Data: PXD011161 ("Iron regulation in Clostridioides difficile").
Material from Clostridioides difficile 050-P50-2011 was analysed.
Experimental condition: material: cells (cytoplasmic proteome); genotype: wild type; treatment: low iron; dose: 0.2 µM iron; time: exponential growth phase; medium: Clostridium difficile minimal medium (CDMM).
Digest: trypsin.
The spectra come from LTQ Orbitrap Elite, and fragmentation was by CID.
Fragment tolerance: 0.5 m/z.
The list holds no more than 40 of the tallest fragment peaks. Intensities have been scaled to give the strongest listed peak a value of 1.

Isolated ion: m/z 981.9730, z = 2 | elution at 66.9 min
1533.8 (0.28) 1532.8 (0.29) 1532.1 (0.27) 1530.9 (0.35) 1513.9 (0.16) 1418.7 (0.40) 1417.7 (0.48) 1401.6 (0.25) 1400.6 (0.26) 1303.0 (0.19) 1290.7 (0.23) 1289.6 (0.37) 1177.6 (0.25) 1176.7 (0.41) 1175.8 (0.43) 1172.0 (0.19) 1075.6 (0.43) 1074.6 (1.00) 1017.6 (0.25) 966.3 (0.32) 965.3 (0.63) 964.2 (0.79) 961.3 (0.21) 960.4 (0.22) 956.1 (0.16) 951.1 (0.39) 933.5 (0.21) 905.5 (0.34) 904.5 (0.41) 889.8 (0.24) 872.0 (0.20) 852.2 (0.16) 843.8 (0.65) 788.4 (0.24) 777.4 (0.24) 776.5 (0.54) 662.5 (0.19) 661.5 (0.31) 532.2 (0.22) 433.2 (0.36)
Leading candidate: LFGLDQNTGLQDEVEER, probability 99%
Modifications: none; Molecular formula: C83H131N23O32; Calculated mass: 1961.9330 Da; Mass error: -0.8 ppm; Share of listed intensity explained: 60%; Bond coverage: 12 of 16; Neutral mass: 1961.931 Da
Ion assignments: y3 at 433.2, y4 at 532.2, y5 at 661.5, y6 at 776.5, y7 at 904.5, y8 at 1017.6, y9 at 1074.6, y10 at 1175.8, y11 at 1289.6, y12 at 1417.7, y13 at 1532.8, y15^2+ at 852.2, b7 at 788.4, b12 at 1303.0, b14 at 1530.9, y12-17 at 1400.6, b14-17 at 1513.9, y6 isotope at 777.4, y9 isotope at 1075.6, y11 isotope at 1290.7, y12-17 isotope at 1401.6, y12 isotope at 1418.7, b14 isotope at 1532.1, y13 isotope at 1533.8